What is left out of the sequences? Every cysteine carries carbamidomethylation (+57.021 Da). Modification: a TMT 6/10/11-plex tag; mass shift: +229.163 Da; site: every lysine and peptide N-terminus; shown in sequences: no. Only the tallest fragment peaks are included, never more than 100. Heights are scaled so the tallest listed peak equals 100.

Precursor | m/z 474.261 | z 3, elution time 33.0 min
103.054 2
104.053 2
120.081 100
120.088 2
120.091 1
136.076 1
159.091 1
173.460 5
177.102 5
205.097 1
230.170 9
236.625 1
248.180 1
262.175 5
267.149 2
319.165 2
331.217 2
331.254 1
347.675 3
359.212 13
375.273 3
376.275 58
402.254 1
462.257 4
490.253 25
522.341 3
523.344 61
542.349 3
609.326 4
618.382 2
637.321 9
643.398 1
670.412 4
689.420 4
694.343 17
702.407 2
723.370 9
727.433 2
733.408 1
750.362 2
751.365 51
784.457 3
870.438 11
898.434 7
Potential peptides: {"EMFGGFFK": "99%"}
Modified residues: only the fixed ones; Formula: C63[13C]8H103N11[15N]2O15S; Intensity explained: 90%; Cleavages seen: 7 of 7; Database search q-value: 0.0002
Matched peaks:
imm M 104.053
imm F 120.081
int(FG-28) 177.102
int(FG) 205.097
cleaved tag 230.170
y_2^2 262.175
a_1 331.217
b_1 359.212
y_1 376.275
a_2 462.257
b_2 490.253
y_2 523.344
a_3 609.326
b_3 637.321
y_3 670.412
b_4 694.343
a_5 723.370
y_4 727.433
b_5 751.365
y_5 784.457
a_6 870.438
b_6 898.434

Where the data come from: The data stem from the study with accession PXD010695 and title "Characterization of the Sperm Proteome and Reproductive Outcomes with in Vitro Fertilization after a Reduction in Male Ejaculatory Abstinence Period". Material from Homo sapiens was analysed. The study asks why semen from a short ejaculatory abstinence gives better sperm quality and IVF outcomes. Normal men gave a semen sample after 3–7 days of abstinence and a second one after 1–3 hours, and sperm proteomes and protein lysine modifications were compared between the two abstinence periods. Experimental condition: material: sperm from semen; clinical group: normal. Enzyme used for proteolysis: trypsin. Fragment spectra were generated by HCD and measured on Orbitrap Fusion.